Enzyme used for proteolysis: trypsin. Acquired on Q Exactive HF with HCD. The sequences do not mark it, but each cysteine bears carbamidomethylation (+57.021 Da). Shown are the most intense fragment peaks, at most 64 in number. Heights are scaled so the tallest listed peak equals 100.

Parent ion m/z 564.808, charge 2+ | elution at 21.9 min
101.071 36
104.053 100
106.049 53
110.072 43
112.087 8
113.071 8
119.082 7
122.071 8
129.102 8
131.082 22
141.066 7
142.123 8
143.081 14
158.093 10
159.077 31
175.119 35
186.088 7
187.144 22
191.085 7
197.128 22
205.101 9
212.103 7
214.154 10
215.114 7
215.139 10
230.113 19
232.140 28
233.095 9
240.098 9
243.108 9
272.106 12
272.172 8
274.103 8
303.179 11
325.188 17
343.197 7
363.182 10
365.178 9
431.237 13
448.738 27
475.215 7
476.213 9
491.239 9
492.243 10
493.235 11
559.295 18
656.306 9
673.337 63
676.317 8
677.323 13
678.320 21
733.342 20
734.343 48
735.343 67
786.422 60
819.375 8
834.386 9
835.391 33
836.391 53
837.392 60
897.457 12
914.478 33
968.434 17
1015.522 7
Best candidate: LTQLNQQQR (confident, 99%)
Modifications: none
Calculated mass: 1127.6047 Da
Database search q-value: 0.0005
Order not fixed by the main ion series: none
Ions assigned:
101.07  imm(Q)
112.09  imm(R-NH3)
158.09  y1-NH3
175.12  y1
187.14  a2
197.13  b2-H2O
215.14  b2
303.18  y2
325.19  b3-H2O
343.20  b3
431.24  y3
559.30  y4
656.31  y5-NH3
673.34  y5
786.42  y6
897.46  y7-NH3
914.48  y7
1015.52  y8